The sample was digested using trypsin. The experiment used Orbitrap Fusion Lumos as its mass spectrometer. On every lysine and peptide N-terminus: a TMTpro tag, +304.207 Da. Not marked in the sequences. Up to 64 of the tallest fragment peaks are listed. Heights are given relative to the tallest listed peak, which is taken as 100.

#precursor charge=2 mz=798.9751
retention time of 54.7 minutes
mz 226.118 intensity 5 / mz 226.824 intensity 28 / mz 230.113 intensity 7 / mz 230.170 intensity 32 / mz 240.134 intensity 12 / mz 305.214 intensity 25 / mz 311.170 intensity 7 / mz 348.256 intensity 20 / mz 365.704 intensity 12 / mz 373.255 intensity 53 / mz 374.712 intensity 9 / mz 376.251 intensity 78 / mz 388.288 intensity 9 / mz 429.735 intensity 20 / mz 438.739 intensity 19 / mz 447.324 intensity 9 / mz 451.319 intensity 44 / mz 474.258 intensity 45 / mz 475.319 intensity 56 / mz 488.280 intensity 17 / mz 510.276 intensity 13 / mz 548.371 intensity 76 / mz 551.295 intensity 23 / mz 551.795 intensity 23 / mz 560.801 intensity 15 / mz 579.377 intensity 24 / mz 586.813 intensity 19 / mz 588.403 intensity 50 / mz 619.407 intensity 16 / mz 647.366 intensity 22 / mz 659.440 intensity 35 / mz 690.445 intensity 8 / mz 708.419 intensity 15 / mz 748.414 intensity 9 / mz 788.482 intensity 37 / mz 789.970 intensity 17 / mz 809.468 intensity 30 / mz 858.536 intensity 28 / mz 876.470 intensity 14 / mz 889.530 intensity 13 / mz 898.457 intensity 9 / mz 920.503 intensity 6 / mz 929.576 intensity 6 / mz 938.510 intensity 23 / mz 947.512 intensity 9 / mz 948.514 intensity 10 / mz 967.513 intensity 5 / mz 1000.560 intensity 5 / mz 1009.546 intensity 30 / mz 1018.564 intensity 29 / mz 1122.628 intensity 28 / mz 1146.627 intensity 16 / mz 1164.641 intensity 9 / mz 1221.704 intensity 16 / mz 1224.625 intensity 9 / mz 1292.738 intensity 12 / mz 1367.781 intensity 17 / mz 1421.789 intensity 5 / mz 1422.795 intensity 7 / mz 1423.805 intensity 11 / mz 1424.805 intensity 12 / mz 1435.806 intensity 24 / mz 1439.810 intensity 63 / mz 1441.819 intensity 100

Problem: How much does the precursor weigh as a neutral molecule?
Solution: The m/z less the proton mass (1.00728), all multiplied by 2, is 1595.936 Da.

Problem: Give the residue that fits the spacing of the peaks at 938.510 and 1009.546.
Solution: Taking the difference yields 71.036, in agreement with alanine (A), residue mass 71.037.

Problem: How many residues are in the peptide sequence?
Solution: It has 9 residues.

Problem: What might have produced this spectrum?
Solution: AVLAETEQK 0.99

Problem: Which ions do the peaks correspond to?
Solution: {"376.251": "b1", "475.319": "b2", "588.403": "b3", "451.319": "y1", "788.482": "b5", "659.440": "b4", "1009.546": "y6", "809.468": "y4", "1018.564": "b7", "1122.628": "y7", "305.214": "tag ion", "579.377": "y2", "938.510": "y5", "348.256": "a1", "789.970": "prec-H2O^2", "1221.704": "y8", "1146.627": "b8", "708.419": "y3", "889.530": "b6", "447.324": "a2", "920.503": "y5-H2O", "1000.560": "b7-H2O"}

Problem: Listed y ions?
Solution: y1, y2, y3, y4, y5, y6, y7 and y8.